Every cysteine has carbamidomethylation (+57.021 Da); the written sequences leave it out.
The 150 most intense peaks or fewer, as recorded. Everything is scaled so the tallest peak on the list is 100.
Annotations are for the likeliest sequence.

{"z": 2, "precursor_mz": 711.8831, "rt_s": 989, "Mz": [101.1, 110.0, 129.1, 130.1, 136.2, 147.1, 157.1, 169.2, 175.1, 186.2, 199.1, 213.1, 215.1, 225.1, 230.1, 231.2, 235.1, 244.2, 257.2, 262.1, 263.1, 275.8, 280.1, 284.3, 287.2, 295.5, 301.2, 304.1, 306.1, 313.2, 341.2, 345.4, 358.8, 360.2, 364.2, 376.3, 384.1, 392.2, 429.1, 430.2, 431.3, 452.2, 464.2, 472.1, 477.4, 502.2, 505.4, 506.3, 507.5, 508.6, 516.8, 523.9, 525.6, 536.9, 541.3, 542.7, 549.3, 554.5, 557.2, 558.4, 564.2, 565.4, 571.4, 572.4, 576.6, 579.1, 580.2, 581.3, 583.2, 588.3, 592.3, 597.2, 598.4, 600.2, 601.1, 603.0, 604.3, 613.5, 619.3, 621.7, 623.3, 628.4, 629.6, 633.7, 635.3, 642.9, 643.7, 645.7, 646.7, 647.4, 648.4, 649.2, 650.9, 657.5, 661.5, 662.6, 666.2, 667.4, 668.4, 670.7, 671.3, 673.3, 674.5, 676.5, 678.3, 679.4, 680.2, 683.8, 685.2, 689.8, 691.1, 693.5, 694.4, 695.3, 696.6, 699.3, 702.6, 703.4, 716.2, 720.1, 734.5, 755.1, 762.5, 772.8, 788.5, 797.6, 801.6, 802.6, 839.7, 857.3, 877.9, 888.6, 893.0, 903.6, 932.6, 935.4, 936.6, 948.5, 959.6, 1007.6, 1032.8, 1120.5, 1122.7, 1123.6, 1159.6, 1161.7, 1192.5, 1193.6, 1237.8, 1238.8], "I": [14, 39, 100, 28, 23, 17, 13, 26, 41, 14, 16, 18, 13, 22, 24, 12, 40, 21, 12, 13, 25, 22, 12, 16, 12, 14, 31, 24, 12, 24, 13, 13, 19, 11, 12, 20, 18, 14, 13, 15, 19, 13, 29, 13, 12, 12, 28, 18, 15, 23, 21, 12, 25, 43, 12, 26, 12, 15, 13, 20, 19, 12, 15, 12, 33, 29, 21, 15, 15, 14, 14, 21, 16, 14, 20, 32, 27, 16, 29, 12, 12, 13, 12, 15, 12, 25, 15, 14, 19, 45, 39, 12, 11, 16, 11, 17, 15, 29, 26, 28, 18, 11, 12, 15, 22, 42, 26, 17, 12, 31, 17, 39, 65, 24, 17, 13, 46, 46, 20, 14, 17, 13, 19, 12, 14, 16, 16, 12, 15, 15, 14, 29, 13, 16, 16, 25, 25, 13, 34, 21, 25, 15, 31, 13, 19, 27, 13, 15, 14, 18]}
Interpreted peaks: y1-H2O 129.1 | imm Y 136.2 | b2-NH3 169.2 | b2 186.2 | b3-NH3 284.3 | b3 301.2 | y3 376.3 | b4 464.2 | y4 505.4 | y5-H2O 558.4 | b6-H2O 588.3 | prec-H2O(2+) 702.6 | b7 734.5 | y8 888.6 | y9 959.6 | y10 1122.7 | y10 M+1 1123.6 | y11 1237.8
Candidate: GKDYAAQLAETKK
Reliability: confident, 99%
Mods: none; Formula: C62H103N17O21; Calculated mass: 1421.7514 Da; Precursor mass error: +0.1 ppm; Explained intensity: 17%; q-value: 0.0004; Taxon: Toxoplasma gondii; Neutral mass: 1421.752 Da; Order not shown by the fragments: G1-K2, A6-Q7, L8-A9, T11-K13

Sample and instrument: Sample from Toxoplasma gondii. The protein sample was treated with trypsin for digestion. MS instrument: Orbitrap Eclipse. MS2 resolution: low (0.5 m/z tolerance).